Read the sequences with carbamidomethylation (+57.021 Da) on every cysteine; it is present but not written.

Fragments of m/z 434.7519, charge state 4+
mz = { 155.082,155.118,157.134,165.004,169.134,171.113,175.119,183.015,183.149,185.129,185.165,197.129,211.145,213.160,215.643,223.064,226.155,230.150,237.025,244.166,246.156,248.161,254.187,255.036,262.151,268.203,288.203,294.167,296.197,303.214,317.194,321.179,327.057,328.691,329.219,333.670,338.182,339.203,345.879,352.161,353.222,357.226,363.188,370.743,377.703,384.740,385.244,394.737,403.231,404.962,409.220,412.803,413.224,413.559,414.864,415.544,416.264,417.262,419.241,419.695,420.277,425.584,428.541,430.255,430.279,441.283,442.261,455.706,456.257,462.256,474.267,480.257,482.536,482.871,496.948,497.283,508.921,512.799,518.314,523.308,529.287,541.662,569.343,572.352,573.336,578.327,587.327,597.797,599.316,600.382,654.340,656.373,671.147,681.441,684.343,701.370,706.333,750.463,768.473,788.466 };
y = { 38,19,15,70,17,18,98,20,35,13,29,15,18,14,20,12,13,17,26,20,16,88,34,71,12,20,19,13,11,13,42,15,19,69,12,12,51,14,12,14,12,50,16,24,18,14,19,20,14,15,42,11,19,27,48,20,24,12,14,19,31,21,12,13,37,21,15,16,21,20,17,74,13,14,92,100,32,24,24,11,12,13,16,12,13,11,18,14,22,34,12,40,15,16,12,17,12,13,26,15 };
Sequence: SRKQSNPLLIHVDTK
Posterior probability: 99%
Chemical formula: C75H130N24O23; Precursor error: +2.5 ppm; Share of listed intensity explained: 22%; Cleavages seen: 8 of 14; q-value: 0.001; Order taken from the database: S1-S5, P7-L8, T14-K15
Assigned peaks: 248.161 (y2); 363.188 (y3); 462.256 (y4); 599.316 (y5); 518.314 (y9^2); 345.879 (y9^3); 587.327 (b5); 294.167 (b5^2); 701.370 (b6); 456.257 (b8^2); 512.799 (b9^2); 569.343 (b10^2); 425.584 (b11^3); 496.948 (b13^3); 230.150 (y2-H2O); 684.343 (b6-NH3); 497.283 (b13^3 iso1)

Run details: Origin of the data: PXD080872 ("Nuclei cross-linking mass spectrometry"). The sample was obtained from Homo sapiens. Structural interactome profiling of the nuclear pore complex by cross-linking mass spectrometry on intact nuclei isolated from HEK293 cells. Nuclei were cross-linked with an enrichable cross-linker, and the cross-linked peptides were enriched and fractionated before LC-MS. enzyme=trypsin. Spectra from Orbitrap Exploris 480, fragmentation method HCD.